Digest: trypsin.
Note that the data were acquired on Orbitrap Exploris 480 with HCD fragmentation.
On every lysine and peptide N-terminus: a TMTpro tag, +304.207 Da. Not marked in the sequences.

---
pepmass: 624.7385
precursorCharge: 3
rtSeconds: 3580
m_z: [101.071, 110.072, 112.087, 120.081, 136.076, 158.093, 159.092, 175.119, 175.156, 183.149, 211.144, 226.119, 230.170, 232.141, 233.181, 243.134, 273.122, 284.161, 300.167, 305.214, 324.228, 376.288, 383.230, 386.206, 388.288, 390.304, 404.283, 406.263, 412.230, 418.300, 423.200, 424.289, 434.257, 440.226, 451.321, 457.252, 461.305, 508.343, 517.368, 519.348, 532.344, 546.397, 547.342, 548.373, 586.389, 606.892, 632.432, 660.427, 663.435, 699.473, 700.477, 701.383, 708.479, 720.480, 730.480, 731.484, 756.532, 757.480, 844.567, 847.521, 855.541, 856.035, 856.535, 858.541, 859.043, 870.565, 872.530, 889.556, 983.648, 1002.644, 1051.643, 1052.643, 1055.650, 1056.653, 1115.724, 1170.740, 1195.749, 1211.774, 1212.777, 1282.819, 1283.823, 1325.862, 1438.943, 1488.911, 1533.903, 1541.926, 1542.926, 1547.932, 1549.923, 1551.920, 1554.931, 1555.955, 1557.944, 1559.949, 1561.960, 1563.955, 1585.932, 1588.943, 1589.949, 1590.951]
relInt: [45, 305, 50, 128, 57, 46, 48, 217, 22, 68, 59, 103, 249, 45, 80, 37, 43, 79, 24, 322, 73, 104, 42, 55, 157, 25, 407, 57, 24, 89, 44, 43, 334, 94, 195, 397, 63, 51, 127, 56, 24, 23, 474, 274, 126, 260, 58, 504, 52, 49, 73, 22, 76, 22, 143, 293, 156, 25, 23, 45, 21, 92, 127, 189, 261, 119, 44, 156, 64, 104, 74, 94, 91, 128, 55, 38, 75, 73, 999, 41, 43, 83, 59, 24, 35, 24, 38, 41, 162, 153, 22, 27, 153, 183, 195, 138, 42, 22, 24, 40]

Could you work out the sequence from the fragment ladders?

A neutral mass of 1871.194 Da follows from the precursor at m/z 624.7385 with charge 3+.

y series, read from the C-terminus, beginning at water plus a proton (19.018):
y1 175.119: +156.101 = R
y2 232.141: +57.022 = G
y4 457.252: +225.111 = possibly P + Q (order not shown)
y5 889.556: +432.304 = K(+304.21)
y6 1002.644: +113.088 = L/I
y7 1115.724: +113.080 = L/I
y8 1212.777: +97.053 = P
y9 1325.862: +113.085 = L/I
y10 1438.943: +113.081 = L/I
The whole peptide (MH+) lies 433.26 above the last y ion, matching E with the terminal +304.21

Stepping through the b ions from the N-terminus, beginning from a proton (1.007):
b1 434.257: +433.250 = E with the terminal +304.21
b2 547.342: +113.085 = L/I
b3 660.427: +113.085 = L/I
b4 757.480: +97.053 = P
b5 870.565: +113.085 = L/I
b6 983.648: +113.083 = L/I

So far the sequence reads ELLPLLK(225.111 Da)GR, with masses in place of the unread parts. Any L could be I.

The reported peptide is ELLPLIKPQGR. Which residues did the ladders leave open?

PQ accounts for the 225.111 gap (calc. 225.111).
Calculated mass 1871.185 Da; observed 1871.194 Da.

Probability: 0.99
Assignments: 175.119 [y1+], 232.141 [y2+], 457.252 [y4+], 889.556 [y5+], 1002.644 [y6+], 1115.724 [y7+], 1212.777 [y8+], 606.892 [y8++], 1325.862 [y9+], 663.435 [y9++], 1438.943 [y10+], 434.257 [b1+], 547.342 [b2+], 660.427 [b3+], 757.480 [b4+], 870.565 [b5+], 983.648 [b6+], 708.479 [b7++], 158.093 [y1-NH3+], 440.226 [y4-NH3+], 872.530 [y5-NH3+], 1195.749 [y8-NH3+], 699.473 [b7-H2O++], 406.263 [a1+], 519.348 [a2+], 632.432 [a3+], 324.228 [int. LLP], 756.532 [int. PLIK], 101.071 [immonium Q], 112.087 [immonium R-NH3], 305.214 [tag ion]